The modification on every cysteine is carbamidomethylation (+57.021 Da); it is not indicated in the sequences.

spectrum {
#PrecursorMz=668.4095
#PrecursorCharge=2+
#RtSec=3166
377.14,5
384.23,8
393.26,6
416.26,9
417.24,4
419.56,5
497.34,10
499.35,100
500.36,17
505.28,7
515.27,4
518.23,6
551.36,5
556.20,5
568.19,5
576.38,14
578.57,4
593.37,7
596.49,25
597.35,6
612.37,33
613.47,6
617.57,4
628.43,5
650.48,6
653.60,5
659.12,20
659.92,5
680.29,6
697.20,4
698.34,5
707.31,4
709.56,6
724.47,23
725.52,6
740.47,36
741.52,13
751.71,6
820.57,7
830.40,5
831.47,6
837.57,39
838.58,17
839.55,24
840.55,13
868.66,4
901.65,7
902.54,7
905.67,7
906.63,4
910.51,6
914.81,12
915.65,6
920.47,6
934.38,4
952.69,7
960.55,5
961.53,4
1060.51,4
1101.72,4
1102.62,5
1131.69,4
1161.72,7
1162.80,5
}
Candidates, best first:
* IAAQLVQLPQVR, probability 99%
Modifications: none; Formula: C60H106N18O16; Theoretical neutral mass: 1334.8034 Da; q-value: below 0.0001; Protein match: 4-diphosphocytidyl-2-C-methyl-D-erythritol kinase (ispE, U1GE39)
Matched peaks:
497.34 b5
499.35 y4
500.36 y4 isotope
576.38 y10++
596.49 b6
597.35 b6 isotope
612.37 y5
613.47 y5 isotope
724.47 b7
725.52 b7 isotope
740.47 y6
741.52 y6 isotope
820.57 b8-NH3
837.57 b8
838.58 b8 isotope
839.55 y7
840.55 y7 isotope
952.69 y8
1161.72 b11
1162.80 b11 isotope

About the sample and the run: Biological source: Cutibacterium granulosum DSM 20700. Proteins were proteolysed with trypsin. Setup: Orbitrap Fusion Lumos, CID. Expect fragment mass errors of up to 0.5 m/z.